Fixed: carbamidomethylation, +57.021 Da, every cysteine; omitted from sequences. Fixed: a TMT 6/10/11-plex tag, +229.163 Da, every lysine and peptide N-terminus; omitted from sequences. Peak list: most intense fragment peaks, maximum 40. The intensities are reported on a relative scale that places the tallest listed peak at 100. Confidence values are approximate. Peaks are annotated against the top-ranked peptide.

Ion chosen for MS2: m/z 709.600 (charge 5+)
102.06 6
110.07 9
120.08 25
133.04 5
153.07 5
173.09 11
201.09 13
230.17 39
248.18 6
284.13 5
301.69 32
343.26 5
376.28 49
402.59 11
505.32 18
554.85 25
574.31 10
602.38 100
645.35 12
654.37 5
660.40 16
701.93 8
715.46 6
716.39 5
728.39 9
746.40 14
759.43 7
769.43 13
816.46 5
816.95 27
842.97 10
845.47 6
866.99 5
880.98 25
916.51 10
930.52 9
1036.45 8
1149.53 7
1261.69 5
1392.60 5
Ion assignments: 102.06: immonium E | 120.08: immonium F | 173.09: AT internal | 230.17: whole tag | 376.28: y1 | 402.59: y6³⁺ | 554.85: y5²⁺ | 574.31: b4 | 645.35: b5 | 654.37: y3 | 660.40: y7²⁺ | 701.93: b10²⁺ | 716.39: KDDQ internal | 728.39: b6-H2O | 746.40: b6 | 759.43: b11²⁺ | 769.43: y9²⁺ | 816.95: b12²⁺ | 842.97: y10²⁺ | 845.47: b7 | 880.98: b13²⁺ | 930.52: b14²⁺
Match: TEGGATVTVKDDQVFSMNPPKYDK (confidence 0.99)
Chemical formula: C146[13C]16H259N33[15N]4O48S; Cleavages seen: 15 of 23; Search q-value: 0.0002; Measured neutral mass: 3542.964 Da

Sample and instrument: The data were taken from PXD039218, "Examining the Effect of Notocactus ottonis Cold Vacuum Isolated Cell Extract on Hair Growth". Topical application of a cactus (Notocactus ottonis) cell extract, minoxidil (positive control) or vehicle was tested for hair growth in mice. Back skin was sampled at 1, 2 and 3 weeks for TMT-based proteomics. Skin proteins extracted, FASP trypsin digestion, TMT 10-plex labelling, basic pH reversed-phase stage-tip fractionation into 12 fractions, LC-MS/MS on Q Exactive. The sample: organism: Mus musculus; material: skin; treatment: vehicle (propylene glycol, ethanol, water); time: 1 week; fraction: 4. The protein sample was treated with trypsin for digestion. Run on Q Exactive, fragmented with HCD.